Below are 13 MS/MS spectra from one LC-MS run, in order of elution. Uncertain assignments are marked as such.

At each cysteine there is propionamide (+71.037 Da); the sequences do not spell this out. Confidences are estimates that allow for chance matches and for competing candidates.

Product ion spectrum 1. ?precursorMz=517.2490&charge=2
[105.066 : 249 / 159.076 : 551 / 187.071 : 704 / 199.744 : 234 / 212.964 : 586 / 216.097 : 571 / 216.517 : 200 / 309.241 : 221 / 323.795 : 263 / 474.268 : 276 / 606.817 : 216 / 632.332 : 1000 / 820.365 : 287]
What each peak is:
m/z 474.268: y4+
m/z 632.332: y6+ +GT
m/z 187.071: b2+ +DA
m/z 159.076: a2+
m/z 216.097: internal SQ
Putative IDs:
- DASQGTAQQK (90%)
Mods: none; Precursor mass error: -0.1 ppm; Precursor neutral mass: 1032.483 Da

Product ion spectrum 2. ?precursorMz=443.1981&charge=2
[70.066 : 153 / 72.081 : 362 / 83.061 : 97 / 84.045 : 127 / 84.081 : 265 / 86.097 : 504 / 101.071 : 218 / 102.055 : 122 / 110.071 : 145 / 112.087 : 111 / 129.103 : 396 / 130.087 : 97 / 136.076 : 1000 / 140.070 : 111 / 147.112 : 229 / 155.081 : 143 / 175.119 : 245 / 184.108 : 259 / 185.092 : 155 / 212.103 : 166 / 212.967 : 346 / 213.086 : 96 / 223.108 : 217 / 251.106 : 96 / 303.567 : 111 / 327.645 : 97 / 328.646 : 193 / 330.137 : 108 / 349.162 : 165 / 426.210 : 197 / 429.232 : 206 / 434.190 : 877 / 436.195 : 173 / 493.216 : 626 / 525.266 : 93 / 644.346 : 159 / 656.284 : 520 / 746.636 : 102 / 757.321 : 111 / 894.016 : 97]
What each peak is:
m/z 175.119: y1+ +R
m/z 349.162: y2+ +C
m/z 436.195: y3+ +S
m/z 493.216: y4+ +G
m/z 656.284: y5+ +Y
m/z 328.646: y5++
m/z 757.321: y6+ +T
m/z 212.103: b2-H2O+
m/z 213.086: b2-NH3+
m/z 101.071: a1+
m/z 434.190: parent-H2O++
m/z 84.045: imm(Q-NH3)
m/z 112.087: imm(R-NH3)
m/z 136.076: imm(Y)
Putative IDs:
- QTYGSCR (99%)
Mods: only the fixed ones; Precursor mass error: +0.7 ppm; Precursor neutral mass: 884.382 Da

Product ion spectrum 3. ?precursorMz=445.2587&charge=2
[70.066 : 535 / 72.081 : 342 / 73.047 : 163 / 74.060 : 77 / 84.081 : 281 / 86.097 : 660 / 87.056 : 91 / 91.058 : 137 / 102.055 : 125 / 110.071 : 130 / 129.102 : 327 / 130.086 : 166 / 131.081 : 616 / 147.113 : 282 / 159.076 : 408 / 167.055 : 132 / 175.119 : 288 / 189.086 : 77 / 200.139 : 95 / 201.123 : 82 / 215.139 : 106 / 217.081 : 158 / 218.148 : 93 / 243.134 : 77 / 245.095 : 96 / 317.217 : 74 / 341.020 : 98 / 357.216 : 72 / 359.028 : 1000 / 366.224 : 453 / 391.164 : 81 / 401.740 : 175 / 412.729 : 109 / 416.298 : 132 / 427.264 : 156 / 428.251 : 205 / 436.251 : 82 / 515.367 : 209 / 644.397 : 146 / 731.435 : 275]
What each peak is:
m/z 175.119: y1+ +R
m/z 731.435: y7+
m/z 366.224: y7++
m/z 159.076: b2+ +TG
m/z 357.216: y7-H2O++
m/z 74.060: a1+
m/z 131.081: a2+
m/z 436.251: parent-H2O++
m/z 72.081: imm(V)
m/z 86.097: imm(L/I)
Putative IDs:
- TGSSGIIVR (80%)
- another sequence or form (20%)
Precursor neutral mass: 888.503 Da

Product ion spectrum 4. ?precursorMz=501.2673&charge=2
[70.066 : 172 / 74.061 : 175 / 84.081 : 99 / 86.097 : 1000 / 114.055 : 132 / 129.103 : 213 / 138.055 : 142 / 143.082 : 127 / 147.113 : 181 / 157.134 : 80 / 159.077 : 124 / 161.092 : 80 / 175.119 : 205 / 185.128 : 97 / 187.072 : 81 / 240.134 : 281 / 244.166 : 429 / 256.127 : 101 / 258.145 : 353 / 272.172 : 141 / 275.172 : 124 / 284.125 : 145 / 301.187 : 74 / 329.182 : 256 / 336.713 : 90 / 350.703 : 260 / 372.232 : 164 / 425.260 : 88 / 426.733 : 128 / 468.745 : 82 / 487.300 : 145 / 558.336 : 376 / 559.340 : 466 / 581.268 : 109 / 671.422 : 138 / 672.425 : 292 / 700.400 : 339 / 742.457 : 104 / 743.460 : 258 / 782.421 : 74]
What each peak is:
m/z 147.113: y1+ +K
m/z 275.172: y2+ +Q
m/z 700.400: y6+
m/z 350.703: y6++
m/z 114.055: b1+ +(ac)-A
m/z 129.103: y1-H2O+
m/z 258.145: y2-NH3+
m/z 284.125: b3-H2O+
m/z 329.182: internal TNL
m/z 70.066: imm(P)
m/z 74.061: imm(T)
m/z 84.081: imm(K-NH3)
m/z 86.097: imm(L/I)
Putative IDs:
- (ac)-ASTPTNLQK (99%)
Mods: acetylation on the N-terminus; Precursor mass error: +1.1 ppm; Precursor neutral mass: 1000.520 Da

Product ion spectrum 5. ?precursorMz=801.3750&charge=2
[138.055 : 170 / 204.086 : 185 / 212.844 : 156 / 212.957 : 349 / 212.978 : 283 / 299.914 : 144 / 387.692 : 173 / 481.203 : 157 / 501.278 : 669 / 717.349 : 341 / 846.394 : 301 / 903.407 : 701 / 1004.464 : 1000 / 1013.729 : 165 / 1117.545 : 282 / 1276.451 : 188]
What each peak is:
m/z 846.394: y6+
m/z 903.407: b7+
Putative IDs:
- LCWPQGFSWNHR (60%)
- another sequence or form (40%)
Precursor neutral mass: 1600.735 Da

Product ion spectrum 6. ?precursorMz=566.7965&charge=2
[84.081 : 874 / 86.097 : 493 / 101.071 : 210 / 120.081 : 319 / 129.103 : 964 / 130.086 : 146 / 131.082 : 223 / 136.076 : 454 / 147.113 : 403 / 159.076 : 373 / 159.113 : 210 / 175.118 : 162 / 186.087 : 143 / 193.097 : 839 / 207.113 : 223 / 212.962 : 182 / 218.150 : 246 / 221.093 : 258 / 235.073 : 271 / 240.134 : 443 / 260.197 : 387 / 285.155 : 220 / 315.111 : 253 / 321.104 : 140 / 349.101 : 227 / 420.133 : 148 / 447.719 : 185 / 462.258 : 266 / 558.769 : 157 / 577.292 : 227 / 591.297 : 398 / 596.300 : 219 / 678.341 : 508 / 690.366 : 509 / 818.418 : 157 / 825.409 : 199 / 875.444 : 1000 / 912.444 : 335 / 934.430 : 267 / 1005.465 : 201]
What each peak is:
m/z 147.113: y1+ +K
m/z 260.197: y2+ +L
m/z 462.258: y4+ +SD
m/z 591.297: y5+ +E
m/z 690.366: y6+ +V
m/z 818.418: y7+ +Q
m/z 875.444: y8+ +G
m/z 159.076: b2+ +AS
m/z 129.103: y1-H2O+
m/z 130.086: y1-NH3+
m/z 240.134: b3-H2O+
m/z 131.082: a2+
m/z 285.155: internal VGQ
m/z 84.081: imm(K-NH3)
m/z 86.097: imm(L/I)
m/z 101.071: imm(Q)
Putative IDs:
- ASVGQVESDLK (99%)
Mods: none; Precursor mass error: +1.1 ppm; Precursor neutral mass: 1131.578 Da
Likely co-fragmented peptide: GYSFTTTAER (2+), giving y1+ 175.118, b2+ 221.093, y5+ 577.292, y6+ 678.341, y7+ 825.409, y8+ 912.444

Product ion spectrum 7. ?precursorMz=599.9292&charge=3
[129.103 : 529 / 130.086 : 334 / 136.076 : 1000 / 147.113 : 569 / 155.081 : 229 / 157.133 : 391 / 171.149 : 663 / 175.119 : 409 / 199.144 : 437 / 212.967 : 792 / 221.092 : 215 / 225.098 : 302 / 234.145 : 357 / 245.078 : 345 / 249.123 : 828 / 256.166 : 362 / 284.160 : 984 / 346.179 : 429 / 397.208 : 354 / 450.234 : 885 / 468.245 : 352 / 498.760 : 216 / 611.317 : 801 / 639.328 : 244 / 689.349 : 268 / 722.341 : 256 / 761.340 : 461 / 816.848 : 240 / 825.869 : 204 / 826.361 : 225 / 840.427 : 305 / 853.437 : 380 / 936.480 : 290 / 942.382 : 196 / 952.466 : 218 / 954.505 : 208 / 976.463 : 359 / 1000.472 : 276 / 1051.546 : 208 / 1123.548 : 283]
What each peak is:
m/z 147.113: y1+ +K
m/z 234.145: y2+ +S
m/z 397.208: y3+ +Y
m/z 639.328: y5+ +LE
m/z 976.463: y8+ +SSY
m/z 1123.548: y9+ +F
m/z 761.340: y12++ +CSH
m/z 825.869: y13++ +E
m/z 129.103: y1-H2O+
m/z 130.086: y1-NH3+
m/z 816.848: y13-H2O++
m/z 249.123: a2+
m/z 136.076: imm(Y)
Putative IDs:
- FECSHFSSYLEYSK (99%)
Mods: only the fixed ones; Precursor mass error: -3.2 ppm; Precursor neutral mass: 1796.766 Da

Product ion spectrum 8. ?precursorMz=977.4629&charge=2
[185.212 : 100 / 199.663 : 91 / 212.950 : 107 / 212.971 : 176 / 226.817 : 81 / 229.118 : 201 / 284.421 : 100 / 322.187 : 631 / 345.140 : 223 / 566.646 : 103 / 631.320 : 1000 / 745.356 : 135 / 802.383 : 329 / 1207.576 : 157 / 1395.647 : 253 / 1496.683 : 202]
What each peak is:
m/z 322.187: y2+ +FR
m/z 631.320: y5+ +PPD
m/z 745.356: y6+ +N
m/z 802.383: y7+ +G
m/z 1207.576: y10+ +YEL
m/z 1395.647: y12+ +ST
m/z 1496.683: y13+ +T
m/z 229.118: b2+ +ID
m/z 345.140: internal DSAA
Putative IDs:
- IDSAATSTYELGNPPDFR (90%)
Mods: none; Precursor mass error: -0.2 ppm; Precursor neutral mass: 1952.911 Da

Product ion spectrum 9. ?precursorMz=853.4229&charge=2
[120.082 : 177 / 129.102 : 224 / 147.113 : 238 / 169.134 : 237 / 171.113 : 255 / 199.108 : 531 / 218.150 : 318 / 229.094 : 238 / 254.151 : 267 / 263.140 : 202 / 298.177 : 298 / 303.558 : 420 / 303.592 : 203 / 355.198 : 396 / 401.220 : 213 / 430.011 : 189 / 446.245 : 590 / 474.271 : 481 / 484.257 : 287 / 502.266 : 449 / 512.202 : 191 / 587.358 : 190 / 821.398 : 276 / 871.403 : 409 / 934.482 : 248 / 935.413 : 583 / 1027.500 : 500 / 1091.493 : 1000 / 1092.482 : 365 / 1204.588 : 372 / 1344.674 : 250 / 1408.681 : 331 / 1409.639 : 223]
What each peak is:
m/z 147.113: y1+ +K
m/z 218.150: y2+ +A
m/z 446.245: y4+ +PM
m/z 935.413: y9+
m/z 1091.493: y11+ +GV
m/z 1204.588: y12+ +I
m/z 1408.681: y14+ +GF
m/z 199.108: b2+ +TP
m/z 298.177: b3+ +V
m/z 355.198: b4+ +G
m/z 502.266: b5+ +F
m/z 129.102: y1-H2O+
m/z 1027.500: y11-CH4SO+
m/z 1344.674: y14-CH4SO+
m/z 484.257: b5-H2O+
m/z 171.113: a2+
m/z 474.271: a5+
m/z 254.151: internal PVG
m/z 401.220: internal PVGF
m/z 120.082: imm(F)
Putative IDs:
- TPVGFIGVGNM(ox)GNPMAK (99%)
Mods: oxidation on M11; Precursor mass error: -0.9 ppm; Precursor neutral mass: 1704.831 Da

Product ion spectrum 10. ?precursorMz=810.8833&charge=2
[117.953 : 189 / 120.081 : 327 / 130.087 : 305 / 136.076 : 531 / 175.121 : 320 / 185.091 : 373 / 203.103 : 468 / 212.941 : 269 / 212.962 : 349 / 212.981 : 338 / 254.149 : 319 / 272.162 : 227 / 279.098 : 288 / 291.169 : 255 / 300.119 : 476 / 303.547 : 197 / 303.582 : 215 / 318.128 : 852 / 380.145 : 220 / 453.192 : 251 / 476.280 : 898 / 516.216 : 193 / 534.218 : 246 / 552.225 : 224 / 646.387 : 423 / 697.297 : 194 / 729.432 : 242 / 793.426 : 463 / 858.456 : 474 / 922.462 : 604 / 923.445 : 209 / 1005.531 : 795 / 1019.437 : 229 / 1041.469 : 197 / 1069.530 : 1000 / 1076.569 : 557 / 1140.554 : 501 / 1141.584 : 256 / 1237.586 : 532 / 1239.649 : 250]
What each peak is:
m/z 175.121: y1+ +R
m/z 476.280: y4+ +STI
m/z 646.387: y6+ +AV
m/z 793.426: y7+ +M(ox)
m/z 922.462: y8+ +E
m/z 1069.530: y9+ +F
m/z 1140.554: y10+ +A
m/z 203.103: b2+ +TT
m/z 318.128: b3+ +D
m/z 552.225: b5+ +YA
m/z 1005.531: y9-CH4SO+
m/z 1076.569: y10-CH4SO+
m/z 185.091: b2-H2O+
m/z 300.119: b3-H2O+
m/z 534.218: b5-H2O+
m/z 279.098: internal DY
m/z 380.145: internal TDY
m/z 120.081: imm(F)
m/z 136.076: imm(Y)
Putative IDs:
- TTDYAFEM(ox)AVSTIR (99%)
Mods: oxidation on M8; Precursor mass error: +1.2 ppm; Precursor neutral mass: 1619.752 Da

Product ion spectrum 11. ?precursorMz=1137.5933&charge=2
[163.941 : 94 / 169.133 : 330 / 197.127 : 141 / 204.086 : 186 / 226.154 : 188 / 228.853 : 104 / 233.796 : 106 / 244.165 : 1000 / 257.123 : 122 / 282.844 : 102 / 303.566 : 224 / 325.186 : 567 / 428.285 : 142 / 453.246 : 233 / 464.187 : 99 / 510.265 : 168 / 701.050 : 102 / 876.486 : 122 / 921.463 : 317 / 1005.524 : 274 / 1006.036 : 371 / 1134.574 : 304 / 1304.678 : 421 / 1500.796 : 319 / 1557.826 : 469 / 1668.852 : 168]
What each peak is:
m/z 244.165: y2+ +PK
m/z 428.285: y4+ +AI
m/z 921.463: y9+
m/z 1134.574: y11+ +NV
m/z 1304.678: y13+ +GI
m/z 1500.796: y15+ +PV
m/z 1557.826: y16+ +G
m/z 1005.524: y20++
m/z 226.154: y2-H2O+
m/z 1668.852: y17-NH3+
m/z 169.133: internal PV-CO
m/z 197.127: internal PV
m/z 257.123: internal QQ
m/z 325.186: internal PVQ
m/z 453.246: internal PVQQ
m/z 510.265: internal PVQQG
Putative IDs:
- YTPVQQGPVGINVTYGGDAIPK (90%)
Mods: none; Precursor mass error: +1.3 ppm; Precursor neutral mass: 2273.172 Da

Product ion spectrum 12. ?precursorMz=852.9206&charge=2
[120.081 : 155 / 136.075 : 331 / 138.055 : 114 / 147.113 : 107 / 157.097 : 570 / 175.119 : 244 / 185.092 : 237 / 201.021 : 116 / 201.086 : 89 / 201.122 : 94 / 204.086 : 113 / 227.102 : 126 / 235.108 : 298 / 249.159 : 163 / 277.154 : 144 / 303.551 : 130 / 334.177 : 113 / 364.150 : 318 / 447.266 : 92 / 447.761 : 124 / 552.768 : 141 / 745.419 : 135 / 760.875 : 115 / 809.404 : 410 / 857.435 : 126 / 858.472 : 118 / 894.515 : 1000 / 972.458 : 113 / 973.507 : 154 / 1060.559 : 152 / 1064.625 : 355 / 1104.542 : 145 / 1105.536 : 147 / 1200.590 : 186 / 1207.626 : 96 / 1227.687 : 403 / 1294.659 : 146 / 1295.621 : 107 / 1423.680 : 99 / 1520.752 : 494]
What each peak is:
m/z 175.119: y1+ +R
m/z 745.419: y7+
m/z 1060.559: y10+ +SDL
m/z 1207.626: y11+ +F
m/z 1294.659: y12+ +S
m/z 1423.680: y13+ +E
m/z 1520.752: y14+ +P
m/z 760.875: y14++
m/z 809.404: y15++ +P
m/z 185.092: b2+ +SP
m/z 157.097: a2+
m/z 364.150: internal ESF
m/z 120.081: imm(F)
Putative IDs:
- SPPESFSDLGAIESLR (90%)
Mods: none; Precursor mass error: -5.9 ppm; Precursor neutral mass: 1703.827 Da

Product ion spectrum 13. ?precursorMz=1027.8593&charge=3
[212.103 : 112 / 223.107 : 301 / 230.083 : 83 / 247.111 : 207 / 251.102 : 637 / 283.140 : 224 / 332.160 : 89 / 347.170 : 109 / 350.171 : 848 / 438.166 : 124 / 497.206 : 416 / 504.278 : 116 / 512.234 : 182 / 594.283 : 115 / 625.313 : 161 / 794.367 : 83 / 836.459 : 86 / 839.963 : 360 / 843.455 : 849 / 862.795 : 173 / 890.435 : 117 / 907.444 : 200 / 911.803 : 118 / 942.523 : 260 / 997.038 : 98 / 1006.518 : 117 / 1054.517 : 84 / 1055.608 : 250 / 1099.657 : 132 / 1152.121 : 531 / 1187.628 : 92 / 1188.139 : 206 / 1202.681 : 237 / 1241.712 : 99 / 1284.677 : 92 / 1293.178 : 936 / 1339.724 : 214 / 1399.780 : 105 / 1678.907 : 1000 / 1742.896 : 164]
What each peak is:
m/z 504.278: y4+
m/z 843.455: y7+ +PIE
m/z 942.523: y8+ +V
m/z 1055.608: y9+ +L
m/z 1202.681: y10+ +F
m/z 1339.724: y11+ +H
m/z 1678.907: y14+ +PLE
m/z 839.963: y14++
m/z 1152.121: y20++
m/z 1187.628: y21++ +A
m/z 1293.178: y23++ +PN
m/z 251.102: b2+ +SY
m/z 350.171: b3+ +V
m/z 497.206: b4+ +M(ox)
m/z 1284.677: y23-NH3++
m/z 332.160: b3-H2O+
m/z 223.107: a2+
m/z 1006.518: parent-CH4SO+++
m/z 212.103: internal PN
m/z 247.111: internal VM(ox)
m/z 283.140: internal PNA
m/z 512.234: internal PVDEA
m/z 594.283: internal PNAPVD
m/z 1188.139: y21++ iso1
Putative IDs:
- SYVM(ox)PNAPVDEAIPLEHFLVPIESIER (90%)
Mods: oxidation on M4; Precursor mass error: +1.0 ppm; Precursor neutral mass: 3080.556 Da

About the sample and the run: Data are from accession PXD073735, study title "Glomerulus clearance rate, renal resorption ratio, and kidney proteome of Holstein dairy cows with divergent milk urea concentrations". The material is from Bos taurus. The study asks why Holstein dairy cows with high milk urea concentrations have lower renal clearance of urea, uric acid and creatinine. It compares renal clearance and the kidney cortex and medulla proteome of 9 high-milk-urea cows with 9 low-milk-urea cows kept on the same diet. Sample conditions: strain: German Holstein; material: kidney cortex and medulla; medium: total mixed ration, 15% crude protein. The protein sample was treated with trypsin for digestion. Measured on Q Exactive HF.